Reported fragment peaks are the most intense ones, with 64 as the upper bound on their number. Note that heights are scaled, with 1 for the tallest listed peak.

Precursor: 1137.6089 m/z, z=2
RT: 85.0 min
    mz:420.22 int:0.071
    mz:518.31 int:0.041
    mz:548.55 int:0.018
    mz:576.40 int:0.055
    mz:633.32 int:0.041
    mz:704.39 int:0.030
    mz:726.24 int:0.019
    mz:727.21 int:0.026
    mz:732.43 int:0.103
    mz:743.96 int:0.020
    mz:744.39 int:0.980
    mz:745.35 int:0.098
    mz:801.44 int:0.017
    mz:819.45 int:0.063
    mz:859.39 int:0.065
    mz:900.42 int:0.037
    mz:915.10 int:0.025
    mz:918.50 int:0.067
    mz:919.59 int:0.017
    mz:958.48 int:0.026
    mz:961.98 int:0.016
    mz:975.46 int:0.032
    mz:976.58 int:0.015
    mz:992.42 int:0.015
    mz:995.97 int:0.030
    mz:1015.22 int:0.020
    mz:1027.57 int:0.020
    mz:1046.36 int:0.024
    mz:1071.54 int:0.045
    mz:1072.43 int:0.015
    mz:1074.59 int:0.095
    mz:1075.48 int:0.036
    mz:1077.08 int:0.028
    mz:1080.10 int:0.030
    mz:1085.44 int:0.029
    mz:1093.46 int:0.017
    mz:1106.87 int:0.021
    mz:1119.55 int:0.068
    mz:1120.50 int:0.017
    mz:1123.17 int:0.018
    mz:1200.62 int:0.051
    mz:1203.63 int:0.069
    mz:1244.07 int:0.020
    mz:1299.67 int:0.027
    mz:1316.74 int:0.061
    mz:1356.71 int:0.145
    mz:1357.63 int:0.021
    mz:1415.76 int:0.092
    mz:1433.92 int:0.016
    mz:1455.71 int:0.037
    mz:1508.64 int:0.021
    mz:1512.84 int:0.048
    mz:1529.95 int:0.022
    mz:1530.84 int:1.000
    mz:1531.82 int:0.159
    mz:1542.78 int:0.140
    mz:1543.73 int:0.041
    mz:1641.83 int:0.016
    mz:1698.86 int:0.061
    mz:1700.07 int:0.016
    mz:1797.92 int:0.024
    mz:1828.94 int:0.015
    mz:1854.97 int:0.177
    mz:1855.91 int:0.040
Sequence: [TMTpro]-DGVGVSVGVEIVDPETLER (prob. 0.99)
Chemical formula: C92[13C]7H165N23[15N]2O35; Bonds covered: 14 of 18; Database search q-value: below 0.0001; Source protein: Phenylacetate-coenzyme A ligase (KY5_7674c, A0A291QMB5); Order taken from the database: P14-E15, T16-R19
Fragment annotation:
m/z 518.31: y4
m/z 744.39: y6 +PE
m/z 859.39: y7 +D
m/z 958.48: y8 +V
m/z 1071.54: y9 +I
m/z 1200.62: y10 +E
m/z 1299.67: y11 +V
m/z 1356.71: y12 +G
m/z 1455.71: y13 +V
m/z 1542.78: y14 +S
m/z 1698.86: y16 +GV
m/z 1797.92: y17 +V
m/z 1854.97: y18 +G
m/z 420.22: b1 +[TMTpro]-D
m/z 576.40: b3 +GV
m/z 633.32: b4 +G
m/z 732.43: b5 +V
m/z 819.45: b6 +S
m/z 918.50: b7 +V
m/z 975.46: b8 +G
m/z 1074.59: b9 +V
m/z 1203.63: b10 +E
m/z 1316.74: b11 +I
m/z 1415.76: b12 +V
m/z 1530.84: b13 +D
m/z 801.44: b6-H2O
m/z 900.42: b7-H2O
m/z 1512.84: b13-H2O
m/z 704.39: a5
m/z 745.35: y6+i
m/z 919.59: b7+i
m/z 976.58: b8+i
m/z 1072.43: y9+i
m/z 1075.48: b9+i
m/z 1357.63: y12+i
m/z 1531.82: b13+i
m/z 1543.73: y14+i
m/z 1855.91: y18+i

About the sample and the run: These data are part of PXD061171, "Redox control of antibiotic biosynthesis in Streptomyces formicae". Sample source (organism): Streptomyces formicae. Conditions of this sample: material: whole-cell biomass; medium: SFM agar; time: 5 days growth. The digesting enzyme was trypsin. Instrument and fragmentation method: Orbitrap Eclipse, CID. Low-resolution MS/MS; allow 0.5 m/z on fragment masses.